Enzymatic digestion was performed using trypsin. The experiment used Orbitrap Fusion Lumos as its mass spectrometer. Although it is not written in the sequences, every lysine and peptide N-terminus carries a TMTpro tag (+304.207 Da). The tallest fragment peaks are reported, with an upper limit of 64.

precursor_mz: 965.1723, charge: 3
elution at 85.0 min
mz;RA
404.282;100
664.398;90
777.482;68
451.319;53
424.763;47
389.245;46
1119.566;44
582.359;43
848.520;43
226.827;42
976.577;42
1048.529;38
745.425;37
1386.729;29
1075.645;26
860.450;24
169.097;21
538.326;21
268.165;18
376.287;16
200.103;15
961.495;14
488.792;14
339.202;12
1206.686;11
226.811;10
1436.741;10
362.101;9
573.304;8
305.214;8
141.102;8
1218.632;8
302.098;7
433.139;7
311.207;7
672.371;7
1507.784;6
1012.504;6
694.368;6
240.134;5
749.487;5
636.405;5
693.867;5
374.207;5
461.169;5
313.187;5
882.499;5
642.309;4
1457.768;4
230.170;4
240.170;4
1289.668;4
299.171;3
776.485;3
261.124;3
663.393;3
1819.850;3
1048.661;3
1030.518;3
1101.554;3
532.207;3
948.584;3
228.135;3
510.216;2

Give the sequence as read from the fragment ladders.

A neutral mass of 2892.495 Da follows from the precursor at m/z 965.1723 with charge 3+.

Take water plus a proton (19.018) as the start and read the y series from the C-terminus:
y1 451.319: +432.301 = K(+304.21)
y2 582.359: +131.040 = M
y3 745.425: +163.066 = Y
y4 860.450: +115.025 = D
y5 961.495: +101.045 = T
y6 1048.529: +87.034 = S
y7 1119.566: +71.037 = A
y8 1218.632: +99.066 = V
y9 1289.668: +71.036 = A
y10 1386.729: +97.061 = P
y11 1457.768: +71.039 = A
Delta (MH+ - last y): 1435.73 = an unread stretch

The b-ion series, read from the N-terminus, with a start of 1.007 (one proton):
b1 404.282: +403.275 = V with the terminal +304.21
b3 664.398: +260.116 = a gap, perhaps L/I + M(+15.99), or P + Y
b4 777.482: +113.084 = L/I
b5 848.520: +71.038 = A
b6 976.577: +128.057 = Q
b7 1075.645: +99.068 = V
b8 1206.686: +131.041 = M
b10 1436.741: +230.055 = perhaps D + D
b11 1507.784: +71.043 = A

That gives V<gap 260.116>LAQVM<gap 230.055>APAVASTDYMK; these steps do not settle the rest. L stands for leucine or isoleucine, which have the same mass.

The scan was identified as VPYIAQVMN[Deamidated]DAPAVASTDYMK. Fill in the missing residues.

260.116 = PY (calculated 260.116)
230.055 = N[Deamidated]D (calculated 230.054)
Peptide mass: 2892.490 Da (calculated).

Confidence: 95%
Explained peaks: 141.102 = internal AP-CO, 169.097 = internal AP, 200.103 = internal AQ, 228.135 = internal QV, 240.134 = internal APA, 261.124 = internal PY, 268.165 = internal PAV, 299.171 = internal AQV, 302.098 = internal N[Deamidated]DA, 305.214 = tag ion, 313.187 = internal IAQ, 339.202 = internal APAV, 362.101 = internal MN[Deamidated]D, 374.207 = internal PYI, 376.287 = a1, 404.282 = b1, 433.139 = internal MN[Deamidated]DA, 451.319 = y1, 461.169 = internal VMN[Deamidated]D, 573.304 = internal PYIAQ, 582.359 = y2, 636.405 = a3, 664.398 = b3, 672.371 = internal PYIAQV, 693.867 = y10^2, 694.368 = y10^2 iso1, 745.425 = y3, 749.487 = a4, 777.482 = b4, 848.520 = b5, 860.450 = y4, 948.584 = a6, 961.495 = y5, 976.577 = b6, 1030.518 = y6-H2O, 1048.529 = y6, 1075.645 = b7, 1101.554 = y7-H2O, 1119.566 = y7, 1206.686 = b8, 1218.632 = y8, 1289.668 = y9, 1386.729 = y10, 1436.741 = b10, 1457.768 = y11, 1507.784 = b11